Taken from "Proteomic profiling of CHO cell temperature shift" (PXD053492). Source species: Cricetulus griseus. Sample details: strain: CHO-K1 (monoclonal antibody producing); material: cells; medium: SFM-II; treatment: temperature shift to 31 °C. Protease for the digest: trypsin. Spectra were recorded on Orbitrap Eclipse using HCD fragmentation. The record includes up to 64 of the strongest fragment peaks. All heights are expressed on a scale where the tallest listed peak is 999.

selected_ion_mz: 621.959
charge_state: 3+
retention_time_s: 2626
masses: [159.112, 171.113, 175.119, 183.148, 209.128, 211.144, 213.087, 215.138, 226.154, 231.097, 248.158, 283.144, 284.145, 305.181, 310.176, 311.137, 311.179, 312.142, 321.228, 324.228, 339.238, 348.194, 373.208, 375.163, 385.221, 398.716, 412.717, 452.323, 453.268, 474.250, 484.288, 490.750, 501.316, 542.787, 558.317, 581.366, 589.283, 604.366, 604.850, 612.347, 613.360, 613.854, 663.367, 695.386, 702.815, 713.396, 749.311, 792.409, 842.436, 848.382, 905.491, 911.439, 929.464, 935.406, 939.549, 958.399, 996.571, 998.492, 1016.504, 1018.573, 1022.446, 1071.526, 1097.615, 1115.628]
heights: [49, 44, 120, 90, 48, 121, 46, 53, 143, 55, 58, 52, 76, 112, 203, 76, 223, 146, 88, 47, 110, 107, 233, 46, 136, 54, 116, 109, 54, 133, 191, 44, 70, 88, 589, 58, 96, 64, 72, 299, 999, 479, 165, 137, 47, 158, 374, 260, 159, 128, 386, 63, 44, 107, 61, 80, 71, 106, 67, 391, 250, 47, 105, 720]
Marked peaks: 373.208 -> y3 +PEK, 474.250 -> y4 +T, 589.283 -> y5 +D, 749.311 -> y6 +C(+57.02), 375.163 -> y6^2, 848.382 -> y7 +V, 935.406 -> y8 +S, 1022.446 -> y9 +S, 385.221 -> b3 +RLD, 484.288 -> b4 +V, 612.347 -> b5 +Q, 713.396 -> b6 +T, 842.436 -> b7 +E, 929.464 -> b8 +S, 1016.504 -> b9 +S, 695.386 -> b6-18, 348.194 -> b6-18^2, 412.717 -> b7-18^2, 998.492 -> b9-18
Peptide: RLDVQTESSVC(+57.02)DTPEK [99%]
PTMs: carbamidomethylation on C11
Bond coverage: 11 of 15
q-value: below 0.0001
Order not fixed by the main ion series: R1-D3, P14-K16